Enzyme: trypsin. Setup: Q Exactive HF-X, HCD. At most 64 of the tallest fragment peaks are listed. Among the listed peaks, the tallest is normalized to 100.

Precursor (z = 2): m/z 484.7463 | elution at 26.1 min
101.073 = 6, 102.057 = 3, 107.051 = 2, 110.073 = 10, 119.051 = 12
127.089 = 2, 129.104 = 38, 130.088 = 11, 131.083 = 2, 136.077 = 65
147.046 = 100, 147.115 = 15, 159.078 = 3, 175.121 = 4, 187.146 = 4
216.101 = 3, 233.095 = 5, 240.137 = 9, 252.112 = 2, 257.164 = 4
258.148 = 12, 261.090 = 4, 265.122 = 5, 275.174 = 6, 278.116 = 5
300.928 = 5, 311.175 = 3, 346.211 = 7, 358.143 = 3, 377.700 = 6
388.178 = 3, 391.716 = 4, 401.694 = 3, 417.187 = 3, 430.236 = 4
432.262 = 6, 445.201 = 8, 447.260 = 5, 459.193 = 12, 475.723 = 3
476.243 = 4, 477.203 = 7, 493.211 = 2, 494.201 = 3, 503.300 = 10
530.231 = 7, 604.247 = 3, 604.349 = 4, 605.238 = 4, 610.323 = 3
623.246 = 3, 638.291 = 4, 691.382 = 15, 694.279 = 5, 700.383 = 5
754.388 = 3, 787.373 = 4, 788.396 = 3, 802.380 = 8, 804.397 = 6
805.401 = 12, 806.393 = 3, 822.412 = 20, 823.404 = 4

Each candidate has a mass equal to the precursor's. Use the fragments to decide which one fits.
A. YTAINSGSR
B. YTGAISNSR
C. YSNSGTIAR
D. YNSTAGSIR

The answer is D.

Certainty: good
Explained peaks: 136.077 (imm. Y); 691.382 (y7); 258.148 (int. GSI); 503.300 (y5); 240.137 (int. GSI-H2O); 432.262 (y4); 278.116 (b2); 175.121 (y1); 261.090 (b2-NH3); 604.349 (y6); 216.101 (int. AGS); 788.396 (y8-NH3)